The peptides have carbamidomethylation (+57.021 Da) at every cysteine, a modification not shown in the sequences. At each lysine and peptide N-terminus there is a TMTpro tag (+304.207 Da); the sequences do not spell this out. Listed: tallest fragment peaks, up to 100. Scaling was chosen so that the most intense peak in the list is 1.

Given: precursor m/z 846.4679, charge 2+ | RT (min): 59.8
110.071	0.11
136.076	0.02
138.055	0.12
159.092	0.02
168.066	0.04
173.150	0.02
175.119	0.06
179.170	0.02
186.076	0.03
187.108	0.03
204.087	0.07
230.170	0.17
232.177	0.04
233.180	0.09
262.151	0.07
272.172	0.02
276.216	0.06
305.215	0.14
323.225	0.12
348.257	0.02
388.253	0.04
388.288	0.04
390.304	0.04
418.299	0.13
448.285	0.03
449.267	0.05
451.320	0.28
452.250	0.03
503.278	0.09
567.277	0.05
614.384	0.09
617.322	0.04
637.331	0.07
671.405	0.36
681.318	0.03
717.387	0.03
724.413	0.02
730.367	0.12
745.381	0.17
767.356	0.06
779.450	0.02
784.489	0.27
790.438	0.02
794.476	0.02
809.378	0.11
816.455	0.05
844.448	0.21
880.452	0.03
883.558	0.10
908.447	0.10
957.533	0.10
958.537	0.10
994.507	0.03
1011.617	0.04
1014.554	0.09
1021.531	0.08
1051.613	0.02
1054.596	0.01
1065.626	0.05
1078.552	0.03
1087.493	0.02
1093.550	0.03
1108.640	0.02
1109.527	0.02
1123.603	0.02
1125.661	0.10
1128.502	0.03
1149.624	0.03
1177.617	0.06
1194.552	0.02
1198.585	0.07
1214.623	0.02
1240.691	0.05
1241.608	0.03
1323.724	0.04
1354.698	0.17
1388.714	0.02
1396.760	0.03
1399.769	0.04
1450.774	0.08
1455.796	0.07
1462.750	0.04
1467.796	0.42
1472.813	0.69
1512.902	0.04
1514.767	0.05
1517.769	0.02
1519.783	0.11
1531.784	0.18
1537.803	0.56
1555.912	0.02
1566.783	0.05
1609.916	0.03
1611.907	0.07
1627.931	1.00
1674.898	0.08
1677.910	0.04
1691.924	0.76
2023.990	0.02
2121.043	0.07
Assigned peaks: y1 +K = 451.320, y2 +Y = 614.384, y3 +G = 671.405, y4 +L = 784.489, y5 +V = 883.558, y6 +Q = 1011.617, y7 +N = 1125.661, y8 +D = 1240.691, b1 +M[Oxidation] = 452.250, b2 +D = 567.277, b3 +N = 681.318, b4 +Q = 809.378, b5 +V = 908.447, b6 +L = 1021.531, b7 +G = 1078.552, b8 +Y = 1241.608, y7-NH3 = 1108.640, b2-CH4SO = 503.278, b3-CH4SO = 617.322, b4-CH4SO = 745.381, b5-CH4SO = 844.448, b6-CH4SO = 957.533, b7-CH4SO = 1014.554, b8-CH4SO = 1177.617, a5 = 880.452, parent = 1691.924, Imm-Y = 136.076, intact tag = 305.215, b6-CH4SO isotope = 958.537
Best candidate: M[Oxidation]DNQVLGYK [0.99]
PTMs: oxidation on M1; Molecular formula: C62[13C]14H124N14[15N]4O22S; Theoretical neutral mass: 1690.9209 Da; Error: +0.2 ppm; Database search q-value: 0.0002; Precursor neutral mass: 1690.921 Da; Residues the ladder does not order: none

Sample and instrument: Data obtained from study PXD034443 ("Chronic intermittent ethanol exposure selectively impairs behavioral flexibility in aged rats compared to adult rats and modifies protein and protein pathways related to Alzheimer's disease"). Organism(s): Rattus norvegicus. Sample conditions: material: hippocampus; time: young adult (8 weeks old at start); tmt mix: ethanol gavage and water gavage rats; fraction: 2. The protease here was trypsin. Recorded on Q Exactive HF.